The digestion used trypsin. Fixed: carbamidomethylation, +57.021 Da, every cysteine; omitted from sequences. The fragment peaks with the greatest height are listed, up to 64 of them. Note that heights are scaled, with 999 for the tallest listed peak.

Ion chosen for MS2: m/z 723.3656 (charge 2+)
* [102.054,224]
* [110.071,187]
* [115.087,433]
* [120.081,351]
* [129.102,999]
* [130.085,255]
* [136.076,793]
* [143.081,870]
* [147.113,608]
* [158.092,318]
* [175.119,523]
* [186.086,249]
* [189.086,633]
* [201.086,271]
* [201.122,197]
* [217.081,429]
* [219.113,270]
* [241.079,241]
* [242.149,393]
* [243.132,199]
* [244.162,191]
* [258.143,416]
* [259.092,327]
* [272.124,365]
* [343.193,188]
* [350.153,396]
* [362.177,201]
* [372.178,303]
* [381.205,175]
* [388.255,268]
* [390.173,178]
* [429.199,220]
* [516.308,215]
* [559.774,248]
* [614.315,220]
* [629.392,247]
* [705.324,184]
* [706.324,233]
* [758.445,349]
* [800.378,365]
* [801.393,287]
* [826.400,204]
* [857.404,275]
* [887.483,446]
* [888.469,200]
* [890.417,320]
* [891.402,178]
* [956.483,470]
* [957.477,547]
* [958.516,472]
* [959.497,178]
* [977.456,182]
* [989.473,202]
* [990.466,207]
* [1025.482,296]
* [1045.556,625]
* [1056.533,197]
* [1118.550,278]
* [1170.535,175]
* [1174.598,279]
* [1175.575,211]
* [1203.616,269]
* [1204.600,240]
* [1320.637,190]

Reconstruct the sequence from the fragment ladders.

The precursor at m/z 723.3656, charge 2+, has a neutral mass of 1444.717 Da.

y fragments, read from the C-terminus, starting with one water and one proton (19.018):
y1 147.113: +128.095 = K
y? 388.255: +241.142 = a gap (could be L/I + Q, in either order)
y? 516.308: +128.053 = Q
y? 629.392: +113.084 = L/I
y? 758.445: +129.053 = E
y? 887.483: +129.038 = E
y? 958.516: +71.033 = A
y? 1045.556: +87.040 = S
y? 1174.598: +129.042 = E
Beyond the last y ion, up to the whole peptide (MH+): 271.13 = a gap (could be D + R, in either order)

b ladder as read from the N-terminus, with a proton (1.007) as the base:
b2 143.081: +142.074 = perhaps A + A
b3 272.124: +129.043 = E

That gives <142.074>EESAEELQ<241.142>K; these steps do not settle the rest. Leu and Ile weigh the same, so both are written L.

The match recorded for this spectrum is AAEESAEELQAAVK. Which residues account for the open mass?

142.074 = AA (calculated 142.074)
241.142 = AAV (calculated 241.143)
Total: 1444.705 Da calculated, 1444.717 Da from the precursor.

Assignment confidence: 90%
Peak identities: 147.11 [y1]; 388.26 [y4]; 516.31 [y5]; 629.39 [y6]; 758.45 [y7]; 887.48 [y8]; 958.52 [y9]; 1045.56 [y10]; 1174.60 [y11]; 143.08 [b2]; 272.12 [b3]; 129.10 [y1-H2O]; 130.09 [y1-NH3]; 115.09 [a2]; 242.15 [internal AAV]; 372.18 [internal EEL]; 102.05 [immonium E]